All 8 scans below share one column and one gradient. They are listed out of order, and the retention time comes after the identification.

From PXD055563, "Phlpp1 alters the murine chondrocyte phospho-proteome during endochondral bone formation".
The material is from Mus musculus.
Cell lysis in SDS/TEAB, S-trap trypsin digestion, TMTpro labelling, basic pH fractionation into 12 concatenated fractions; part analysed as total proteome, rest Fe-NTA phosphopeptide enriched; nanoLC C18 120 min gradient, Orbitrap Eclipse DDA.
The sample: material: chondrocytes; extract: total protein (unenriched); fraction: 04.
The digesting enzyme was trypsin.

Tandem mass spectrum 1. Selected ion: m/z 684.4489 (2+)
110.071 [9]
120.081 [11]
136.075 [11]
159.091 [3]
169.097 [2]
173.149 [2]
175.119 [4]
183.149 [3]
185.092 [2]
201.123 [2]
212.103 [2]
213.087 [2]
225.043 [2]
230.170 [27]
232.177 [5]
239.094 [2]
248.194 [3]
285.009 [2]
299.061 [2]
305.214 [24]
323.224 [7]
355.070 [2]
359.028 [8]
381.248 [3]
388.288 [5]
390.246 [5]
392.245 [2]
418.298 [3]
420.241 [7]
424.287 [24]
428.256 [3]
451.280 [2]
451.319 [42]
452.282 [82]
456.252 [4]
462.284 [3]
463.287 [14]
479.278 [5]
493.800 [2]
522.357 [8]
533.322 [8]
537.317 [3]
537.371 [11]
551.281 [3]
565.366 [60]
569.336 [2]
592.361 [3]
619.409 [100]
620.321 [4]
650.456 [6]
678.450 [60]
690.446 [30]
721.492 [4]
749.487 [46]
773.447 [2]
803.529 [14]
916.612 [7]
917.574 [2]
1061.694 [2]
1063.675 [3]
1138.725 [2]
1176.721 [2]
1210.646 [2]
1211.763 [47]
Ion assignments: 451.32 is y1 +K[TMTpro], 522.36 is y2 +A, 619.41 is y3 +P, 690.45 is y4 +A, 803.53 is y5 +L, 916.61 is y6 +I, 452.28 is b1 +[TMTpro]-F, 565.37 is b2 +I, 678.45 is b3 +L, 749.49 is b4 +A, 917.57 is b6 +PA, 424.29 is a1, 537.37 is a2, 650.46 is a3, 721.49 is a4, 169.10 is int. AP, 120.08 is immonium F, 305.21 is tag ion
Candidates, best first:
  [TMTpro]-FILAPAK[TMTpro] (prob. 99%)
RT: 94.1 min

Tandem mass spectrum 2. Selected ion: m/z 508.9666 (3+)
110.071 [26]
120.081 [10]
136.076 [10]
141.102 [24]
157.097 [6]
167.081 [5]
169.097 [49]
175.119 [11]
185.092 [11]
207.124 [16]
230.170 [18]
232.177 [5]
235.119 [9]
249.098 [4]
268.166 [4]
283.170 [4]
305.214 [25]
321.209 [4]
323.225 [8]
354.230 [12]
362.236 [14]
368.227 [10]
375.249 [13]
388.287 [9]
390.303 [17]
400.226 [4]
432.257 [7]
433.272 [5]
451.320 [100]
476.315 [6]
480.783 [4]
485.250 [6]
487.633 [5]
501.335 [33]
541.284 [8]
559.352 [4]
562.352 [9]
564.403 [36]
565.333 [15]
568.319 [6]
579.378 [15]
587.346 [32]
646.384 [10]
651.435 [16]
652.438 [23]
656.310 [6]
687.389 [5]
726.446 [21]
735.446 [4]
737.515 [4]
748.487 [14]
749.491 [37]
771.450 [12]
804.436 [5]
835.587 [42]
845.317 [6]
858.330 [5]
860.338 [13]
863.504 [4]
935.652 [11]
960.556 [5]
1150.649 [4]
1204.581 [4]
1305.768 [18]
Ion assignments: 451.32 is y1 +K[TMTpro], 579.38 is y2 +Q, 726.45 is y3 +F, 863.50 is y4 +H, 432.26 is y4++, 960.56 is y5 +P, 480.78 is y5++, 565.33 is b2 +[TMTpro]-IM[Oxidation], 400.23 is b4++ +PH, 562.35 is y2-NH3, 501.34 is b2-CH4SO, 735.45 is b4-CH4SO, 390.30 is a1, 487.63 is p-CH4SO+++, 110.07 is immonium H, 120.08 is immonium F, 305.21 is tag ion
Candidates, best first:
  [TMTpro]-IM[Oxidation]PHFQK[TMTpro] (prob. 99%)
RT: 60.4 min

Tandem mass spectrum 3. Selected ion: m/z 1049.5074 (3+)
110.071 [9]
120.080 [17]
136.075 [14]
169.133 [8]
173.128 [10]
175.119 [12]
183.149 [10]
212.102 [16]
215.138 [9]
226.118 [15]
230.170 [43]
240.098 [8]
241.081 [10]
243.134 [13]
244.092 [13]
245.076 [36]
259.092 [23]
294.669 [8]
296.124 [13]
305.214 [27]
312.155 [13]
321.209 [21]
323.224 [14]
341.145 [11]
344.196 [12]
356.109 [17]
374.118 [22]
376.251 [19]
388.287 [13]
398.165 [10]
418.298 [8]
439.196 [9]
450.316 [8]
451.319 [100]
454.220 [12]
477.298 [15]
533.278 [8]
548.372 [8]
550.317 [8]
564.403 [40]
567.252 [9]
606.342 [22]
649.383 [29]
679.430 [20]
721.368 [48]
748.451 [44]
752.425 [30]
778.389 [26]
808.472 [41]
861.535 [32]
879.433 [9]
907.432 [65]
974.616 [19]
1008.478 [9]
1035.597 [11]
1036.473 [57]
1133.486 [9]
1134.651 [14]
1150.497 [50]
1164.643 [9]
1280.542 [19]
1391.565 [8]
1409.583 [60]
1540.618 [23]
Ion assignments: 451.32 is y1 +K[TMTpro], 564.40 is y2 +L, 679.43 is y3 +D, 808.47 is y4 +E, 1035.60 is y6 +NL, 1164.64 is y7 +E, 376.25 is b1 +[TMTpro]-A, 477.30 is b2 +T, 606.34 is b3 +E, 721.37 is b4 +D, 778.39 is b5 +G, 907.43 is b6 +E, 1036.47 is b7 +E, 1280.54 is b9 +DE, 1409.58 is b10 +E, 1540.62 is b11 +M, 1133.49 is b8-H2O, 1391.57 is b10-H2O, 879.43 is a6, 1008.48 is a7, 215.14 is int. IE-CO, 241.08 is int. EE-H2O, 243.13 is int. IE, 244.09 is int. EN, 245.08 is int. ED, 259.09 is int. EE, 356.11 is int. EED-H2O, 374.12 is int. EED, 305.21 is tag ion
Candidates, best first:
  [TMTpro]-ATEDGEEDEEMIESIENLEDLK[TMTpro] (prob. 99%)
RT: 121.8 min

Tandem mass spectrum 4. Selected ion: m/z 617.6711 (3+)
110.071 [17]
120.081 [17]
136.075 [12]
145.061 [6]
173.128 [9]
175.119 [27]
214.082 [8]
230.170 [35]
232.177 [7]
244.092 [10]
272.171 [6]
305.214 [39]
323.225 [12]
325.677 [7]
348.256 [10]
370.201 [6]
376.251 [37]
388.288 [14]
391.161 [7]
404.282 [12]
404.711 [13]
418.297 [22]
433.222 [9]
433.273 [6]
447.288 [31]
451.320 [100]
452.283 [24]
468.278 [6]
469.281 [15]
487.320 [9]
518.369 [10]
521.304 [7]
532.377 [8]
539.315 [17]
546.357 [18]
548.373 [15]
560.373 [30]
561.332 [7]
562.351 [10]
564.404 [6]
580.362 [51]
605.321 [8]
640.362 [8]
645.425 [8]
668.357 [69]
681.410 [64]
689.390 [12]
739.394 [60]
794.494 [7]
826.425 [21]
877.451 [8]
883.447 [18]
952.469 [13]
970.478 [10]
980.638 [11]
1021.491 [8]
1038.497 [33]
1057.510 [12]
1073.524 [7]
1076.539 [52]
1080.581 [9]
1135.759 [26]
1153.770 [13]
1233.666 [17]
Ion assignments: 451.32 is y1 +K[TMTpro], 580.36 is y2 +E, 681.41 is y3 +T, 794.49 is y4 +L, 452.28 is b1 +[TMTpro]-F, 539.32 is b2 +S, 668.36 is b3 +E, 739.39 is b4 +A, 826.43 is b5 +S, 883.45 is b6 +G, 970.48 is b7 +S, 1057.51 is b8 +S, 562.35 is y2-H2O, 521.30 is b2-H2O, 952.47 is b7-H2O, 640.36 is a3, 145.06 is int. SG, 120.08 is immonium F, 305.21 is tag ion
Candidates, best first:
  [TMTpro]-FSEASGSSLTEK[TMTpro] (prob. 99%)
RT: 69.2 min

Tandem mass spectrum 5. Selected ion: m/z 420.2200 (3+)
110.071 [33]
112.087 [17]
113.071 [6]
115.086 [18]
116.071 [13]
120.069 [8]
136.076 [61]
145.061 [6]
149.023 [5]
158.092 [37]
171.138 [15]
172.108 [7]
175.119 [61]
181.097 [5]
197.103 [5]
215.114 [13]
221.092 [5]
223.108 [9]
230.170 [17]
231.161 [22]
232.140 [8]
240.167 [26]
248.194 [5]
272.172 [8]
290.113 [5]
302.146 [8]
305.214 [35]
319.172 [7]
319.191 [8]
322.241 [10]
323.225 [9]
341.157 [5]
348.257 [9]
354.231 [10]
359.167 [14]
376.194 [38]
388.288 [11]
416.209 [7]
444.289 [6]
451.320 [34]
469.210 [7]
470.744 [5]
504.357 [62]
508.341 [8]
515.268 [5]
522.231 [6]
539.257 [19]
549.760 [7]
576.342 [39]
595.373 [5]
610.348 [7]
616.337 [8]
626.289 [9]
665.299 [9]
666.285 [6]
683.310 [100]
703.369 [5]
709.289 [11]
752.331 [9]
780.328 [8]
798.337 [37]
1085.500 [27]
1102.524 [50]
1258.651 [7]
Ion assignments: 175.12 is y1 +R, 232.14 is y2 +G, 319.17 is y3 +S, 376.19 is y4 +G, 539.26 is y5 +Y, 626.29 is y6 +S, 683.31 is y7 +G, 798.34 is y8 +D, 231.16 is b1++ +[TMTpro]-R, 576.34 is b2 +D, 470.74 is b6++, 158.09 is y1-NH3, 215.11 is y2-NH3, 302.15 is y3-NH3, 359.17 is y4-NH3, 522.23 is y5-NH3, 665.30 is y7-H2O, 666.29 is y7-NH3, 780.33 is y8-H2O, 616.34 is b3-NH3, 703.37 is b4-NH3, 1258.65 is p, 145.06 is int. GS, 221.09 is int. YG, 112.09 is immonium R-NH3, 136.08 is immonium Y, 305.21 is tag ion
Candidates, best first:
  [TMTpro]-RDGSYGSGR (prob. 99%)
RT: 17.5 min

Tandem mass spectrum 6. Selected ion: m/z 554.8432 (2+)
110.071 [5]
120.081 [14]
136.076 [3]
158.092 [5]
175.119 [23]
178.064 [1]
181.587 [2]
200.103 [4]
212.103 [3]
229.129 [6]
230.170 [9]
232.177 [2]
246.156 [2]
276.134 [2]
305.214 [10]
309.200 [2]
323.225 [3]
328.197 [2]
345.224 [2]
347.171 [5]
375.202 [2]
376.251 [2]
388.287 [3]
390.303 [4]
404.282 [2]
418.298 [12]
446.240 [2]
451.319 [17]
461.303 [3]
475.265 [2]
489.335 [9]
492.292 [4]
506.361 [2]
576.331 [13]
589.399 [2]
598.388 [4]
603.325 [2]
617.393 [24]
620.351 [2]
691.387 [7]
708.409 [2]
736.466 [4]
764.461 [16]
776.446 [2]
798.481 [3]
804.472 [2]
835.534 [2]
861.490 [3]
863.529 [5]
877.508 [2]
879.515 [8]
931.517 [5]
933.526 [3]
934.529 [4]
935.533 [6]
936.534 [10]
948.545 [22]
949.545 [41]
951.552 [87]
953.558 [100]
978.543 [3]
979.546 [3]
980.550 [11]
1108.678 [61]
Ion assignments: 175.12 is y1 +R, 246.16 is y2 +A, 345.22 is y3 +V, 492.29 is y4 +F, 620.35 is y5 +Q, 691.39 is y6 +A, 418.30 is b1 +[TMTpro]-L, 489.34 is b2 +A, 617.39 is b3 +Q, 764.46 is b4 +F, 863.53 is b5 +V, 158.09 is y1-NH3, 229.13 is y2-NH3, 328.20 is y3-NH3, 475.27 is y4-NH3, 603.33 is y5-NH3, 390.30 is a1, 589.40 is a3, 736.47 is a4, 835.53 is a5, 1108.68 is p, 347.17 is int. AQF, 375.20 is int. QFV, 446.24 is int. AQFV, 120.08 is immonium F, 305.21 is tag ion
Candidates, best first:
  [TMTpro]-LAQFVAR (prob. 99%)
RT: 77.0 min

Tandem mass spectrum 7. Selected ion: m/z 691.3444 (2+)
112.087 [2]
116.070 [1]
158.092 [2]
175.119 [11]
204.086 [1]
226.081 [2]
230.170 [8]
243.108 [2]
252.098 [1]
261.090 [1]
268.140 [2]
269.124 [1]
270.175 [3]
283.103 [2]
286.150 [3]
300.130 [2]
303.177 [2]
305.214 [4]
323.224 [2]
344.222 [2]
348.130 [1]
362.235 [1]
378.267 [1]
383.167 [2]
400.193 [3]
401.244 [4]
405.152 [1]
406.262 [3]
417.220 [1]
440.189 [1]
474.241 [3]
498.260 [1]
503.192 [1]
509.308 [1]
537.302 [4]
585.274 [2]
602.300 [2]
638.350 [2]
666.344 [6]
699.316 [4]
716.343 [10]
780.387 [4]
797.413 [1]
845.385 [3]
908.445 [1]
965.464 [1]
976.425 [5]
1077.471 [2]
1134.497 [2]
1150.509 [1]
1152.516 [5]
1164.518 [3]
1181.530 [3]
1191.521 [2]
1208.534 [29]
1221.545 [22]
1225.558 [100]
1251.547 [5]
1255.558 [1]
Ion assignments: 175.12 is y1 +R, 303.18 is y2 +Q, 417.22 is y3 +N, 474.24 is y4 +G, 602.30 is y5 +Q, 716.34 is y6 +N, 845.39 is y7 +E, 976.43 is y8 +M, 406.26 is b1 +[TMTpro]-T, 537.30 is b2 +M, 666.34 is b3 +E, 780.39 is b4 +N, 908.45 is b5 +Q, 965.46 is b6 +G, 158.09 is y1-NH3, 286.15 is y2-NH3, 400.19 is y3-NH3, 585.27 is y5-NH3, 699.32 is y6-NH3, 378.27 is a1, 509.31 is a2, 638.35 is a3, 300.13 is int. NQG, 503.19 is int. MENQ, 112.09 is immonium R-NH3, 305.21 is tag ion
Candidates, best first:
  [TMTpro]-TMENQGNQR (prob. 99%)
RT: 23.1 min

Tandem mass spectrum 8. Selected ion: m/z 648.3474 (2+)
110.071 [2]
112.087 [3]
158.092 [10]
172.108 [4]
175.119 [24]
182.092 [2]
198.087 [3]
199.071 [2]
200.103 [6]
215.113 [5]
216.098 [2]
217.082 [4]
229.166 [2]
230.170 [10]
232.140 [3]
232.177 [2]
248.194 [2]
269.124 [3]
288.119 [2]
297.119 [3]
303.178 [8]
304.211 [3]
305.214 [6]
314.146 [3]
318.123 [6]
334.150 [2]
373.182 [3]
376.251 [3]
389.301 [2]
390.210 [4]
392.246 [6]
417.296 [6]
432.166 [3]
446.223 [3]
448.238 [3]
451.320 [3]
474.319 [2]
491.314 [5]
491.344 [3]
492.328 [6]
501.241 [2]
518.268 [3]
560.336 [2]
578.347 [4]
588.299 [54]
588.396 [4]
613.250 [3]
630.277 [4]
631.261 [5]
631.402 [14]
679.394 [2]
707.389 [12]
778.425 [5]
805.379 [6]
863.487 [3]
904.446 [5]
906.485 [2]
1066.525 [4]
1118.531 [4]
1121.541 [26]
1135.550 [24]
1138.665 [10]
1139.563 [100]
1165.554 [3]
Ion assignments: 175.12 is y1 +R, 232.14 is y2 +G, 303.18 is y3 +A, 390.21 is y4 +S, 518.27 is y5 +Q, 805.38 is y8 +SEA, 904.45 is y9 +V, 392.25 is b1 +[TMTpro]-S, 491.31 is b2 +V, 578.35 is b3 +S, 707.39 is b4 +E, 778.43 is b5 +A, 906.49 is b6 +Q, 158.09 is y1-NH3, 215.11 is y2-NH3, 373.18 is y4-NH3, 501.24 is y5-NH3, 560.34 is b3-H2O, 679.39 is a4, 198.09 is int. SAG-H2O, 216.10 is int. SAG, 288.12 is int. SEA, 112.09 is immonium R-NH3, 305.21 is tag ion
Candidates, best first:
  [TMTpro]-SVSEAQSAGR (prob. 99%)
RT: 28.6 min